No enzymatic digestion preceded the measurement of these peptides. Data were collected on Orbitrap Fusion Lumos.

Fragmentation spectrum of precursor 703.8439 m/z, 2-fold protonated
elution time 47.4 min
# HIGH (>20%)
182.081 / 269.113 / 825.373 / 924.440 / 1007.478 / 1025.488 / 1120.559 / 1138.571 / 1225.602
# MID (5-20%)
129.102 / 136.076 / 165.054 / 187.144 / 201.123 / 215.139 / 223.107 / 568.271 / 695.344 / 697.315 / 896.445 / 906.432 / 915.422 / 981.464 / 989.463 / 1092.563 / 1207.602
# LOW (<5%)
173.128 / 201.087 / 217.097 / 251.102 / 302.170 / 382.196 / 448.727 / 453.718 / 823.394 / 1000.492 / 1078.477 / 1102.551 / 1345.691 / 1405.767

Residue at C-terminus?
Tyrosine, written Y.

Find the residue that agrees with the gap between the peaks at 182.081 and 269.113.
Subtraction gives 87.032, which matches the residue mass of serine (S) (87.032).

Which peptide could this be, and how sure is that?
TSELHEQVTLSY
Assignment confidence: firm, 98%

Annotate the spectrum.
* 136.076 = Imm-Y
* 173.128 = internal VT-CO
* 182.081 = y1
* 187.144 = internal TL-CO
* 201.123 = internal VT
* 215.139 = internal TL
* 251.102 = y2-H2O
* 269.113 = y2
* 302.170 = internal TLS
* 382.196 = y3
* 453.718 = b8-H2O++
* 568.271 = b5
* 697.315 = b6
* 825.373 = b7
* 896.445 = a8
* 906.432 = b8-H2O
* 924.440 = b8
* 1007.478 = b9-H2O
* 1025.488 = b9
* 1120.559 = b10-H2O
* 1138.571 = b10
* 1207.602 = b11-H2O
* 1225.602 = b11

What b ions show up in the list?
b5, b6, b7, b8, b9, b10 and b11.

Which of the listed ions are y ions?
y1, y2 and y3.